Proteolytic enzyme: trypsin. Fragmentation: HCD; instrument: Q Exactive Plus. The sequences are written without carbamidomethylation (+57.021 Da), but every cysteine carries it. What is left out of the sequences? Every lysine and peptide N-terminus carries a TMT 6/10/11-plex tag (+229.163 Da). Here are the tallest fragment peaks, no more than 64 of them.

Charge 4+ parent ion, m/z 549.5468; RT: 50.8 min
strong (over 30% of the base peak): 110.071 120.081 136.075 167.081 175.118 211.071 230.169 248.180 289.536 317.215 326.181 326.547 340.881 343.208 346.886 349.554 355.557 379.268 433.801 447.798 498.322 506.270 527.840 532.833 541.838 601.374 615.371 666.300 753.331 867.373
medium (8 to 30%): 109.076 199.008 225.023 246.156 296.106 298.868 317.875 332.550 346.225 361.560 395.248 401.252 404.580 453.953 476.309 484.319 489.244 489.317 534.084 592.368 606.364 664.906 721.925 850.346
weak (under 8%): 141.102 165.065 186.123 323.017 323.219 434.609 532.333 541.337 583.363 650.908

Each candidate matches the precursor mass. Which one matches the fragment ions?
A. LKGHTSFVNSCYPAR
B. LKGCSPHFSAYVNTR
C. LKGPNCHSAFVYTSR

A
In terms of matched b and y ions, the counts are 17 for A, 2 for B and 2 for C.

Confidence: very strong, 99%
Fragment ions:
110.07,imm H
120.08,imm F
136.08,imm Y
175.12,y1
230.17,tag ion
246.16,y2
298.87,b4^3
326.18,y3-NH3
332.55,b5^3
343.21,y3
361.56,b6^3
379.27,b3^2
447.80,b4^2
489.24,y4-NH3
489.32,b5-H2O^2
498.32,b5^2
506.27,y4
532.83,b6-H2O^2
541.84,b6^2
606.36,b7-H2O^2
615.37,b7^2
664.91,b8^2
666.30,y5
721.93,b9^2
753.33,y6
850.35,y7-NH3
867.37,y7